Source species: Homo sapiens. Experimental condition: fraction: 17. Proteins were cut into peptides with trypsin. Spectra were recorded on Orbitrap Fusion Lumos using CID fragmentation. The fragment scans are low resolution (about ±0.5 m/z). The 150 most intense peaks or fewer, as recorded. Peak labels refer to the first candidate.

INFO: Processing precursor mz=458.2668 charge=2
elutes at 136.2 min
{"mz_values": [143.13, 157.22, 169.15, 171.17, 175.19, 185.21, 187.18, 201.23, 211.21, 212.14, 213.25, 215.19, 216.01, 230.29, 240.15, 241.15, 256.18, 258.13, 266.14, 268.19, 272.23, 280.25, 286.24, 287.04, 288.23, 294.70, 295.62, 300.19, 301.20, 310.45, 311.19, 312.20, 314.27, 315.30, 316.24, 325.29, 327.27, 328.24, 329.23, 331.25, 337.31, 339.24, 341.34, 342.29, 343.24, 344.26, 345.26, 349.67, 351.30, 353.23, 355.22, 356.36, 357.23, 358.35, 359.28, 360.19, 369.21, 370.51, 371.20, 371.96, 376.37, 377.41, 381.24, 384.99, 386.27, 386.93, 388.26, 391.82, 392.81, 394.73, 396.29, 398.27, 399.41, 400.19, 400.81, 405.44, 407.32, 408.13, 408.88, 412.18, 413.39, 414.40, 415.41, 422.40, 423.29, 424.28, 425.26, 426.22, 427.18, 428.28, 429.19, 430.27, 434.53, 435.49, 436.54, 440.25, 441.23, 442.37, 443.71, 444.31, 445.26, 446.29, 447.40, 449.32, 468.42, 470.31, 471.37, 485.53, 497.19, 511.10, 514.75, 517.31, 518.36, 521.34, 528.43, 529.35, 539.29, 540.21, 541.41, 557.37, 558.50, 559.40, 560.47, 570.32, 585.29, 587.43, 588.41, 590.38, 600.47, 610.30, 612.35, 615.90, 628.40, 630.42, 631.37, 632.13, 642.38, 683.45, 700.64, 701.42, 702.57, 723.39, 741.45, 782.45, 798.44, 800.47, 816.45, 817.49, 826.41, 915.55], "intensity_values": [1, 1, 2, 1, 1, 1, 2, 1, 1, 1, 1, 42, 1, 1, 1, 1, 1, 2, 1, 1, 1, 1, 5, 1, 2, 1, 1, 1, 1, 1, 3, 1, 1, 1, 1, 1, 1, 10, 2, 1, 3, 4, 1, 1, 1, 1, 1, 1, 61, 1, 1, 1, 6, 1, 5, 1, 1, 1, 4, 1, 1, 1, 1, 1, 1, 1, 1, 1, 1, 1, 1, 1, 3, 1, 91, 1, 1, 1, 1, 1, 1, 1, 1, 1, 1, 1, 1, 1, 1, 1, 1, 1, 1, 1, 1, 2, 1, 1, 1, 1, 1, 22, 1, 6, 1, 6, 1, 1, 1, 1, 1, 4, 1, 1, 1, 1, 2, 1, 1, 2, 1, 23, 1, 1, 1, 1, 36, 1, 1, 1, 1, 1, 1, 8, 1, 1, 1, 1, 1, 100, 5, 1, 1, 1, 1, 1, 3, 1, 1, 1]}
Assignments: 559.40 (y5), 449.32 (parent-H2O^2+), 357.23 (b3), 359.28 (y3), 339.24 (b3-H2O), 288.23 (y2), 560.47 (y5 isotope), 360.19 (y3 isotope), 358.35 (b3 isotope)
Candidate sequences:
1. (ac)-NVTSIALR (confidence 85%)
Theoretical neutral mass: 914.5185 Da | Mass error: +0.6 ppm | Precursor neutral mass: 914.519 Da | Stretches of unproven order: N1-T3, S4-I5, L7-R8